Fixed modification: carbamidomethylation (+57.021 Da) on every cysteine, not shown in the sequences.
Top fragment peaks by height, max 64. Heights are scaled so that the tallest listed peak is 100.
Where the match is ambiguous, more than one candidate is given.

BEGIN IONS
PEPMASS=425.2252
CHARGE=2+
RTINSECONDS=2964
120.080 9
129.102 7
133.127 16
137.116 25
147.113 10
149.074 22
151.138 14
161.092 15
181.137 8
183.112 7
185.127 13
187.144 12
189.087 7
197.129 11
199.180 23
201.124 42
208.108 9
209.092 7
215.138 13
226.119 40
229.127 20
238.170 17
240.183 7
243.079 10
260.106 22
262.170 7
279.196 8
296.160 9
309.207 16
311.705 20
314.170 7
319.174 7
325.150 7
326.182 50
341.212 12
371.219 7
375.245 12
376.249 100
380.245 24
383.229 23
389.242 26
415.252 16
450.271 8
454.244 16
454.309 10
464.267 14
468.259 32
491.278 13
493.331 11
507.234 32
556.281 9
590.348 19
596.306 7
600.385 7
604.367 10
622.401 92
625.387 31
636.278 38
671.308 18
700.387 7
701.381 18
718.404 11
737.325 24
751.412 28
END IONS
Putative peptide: MQVDPQK[+4.0251] (0.99)
Modifications: a SILAC label on K7
Precursor error: -0.6 ppm
Matched intensity: 20%
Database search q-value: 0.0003
Measured neutral mass: 848.436 Da
Stretches of unproven order: none
Fragment annotation:
133.127 y1-H2O
151.138 y1
243.079 b2-NH3
260.106 b2
262.170 y2-NH3
279.196 y2
376.249 y3
491.278 y4
590.348 y5
700.387 y6-H2O
701.381 y6-NH3
718.404 y6

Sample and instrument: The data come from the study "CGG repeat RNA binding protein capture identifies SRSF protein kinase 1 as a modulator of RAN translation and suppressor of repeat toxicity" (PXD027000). The sample comes from Homo sapiens. The digest was prepared with trypsin. Acquisition details: instrument Orbitrap Fusion, fragmentation HCD.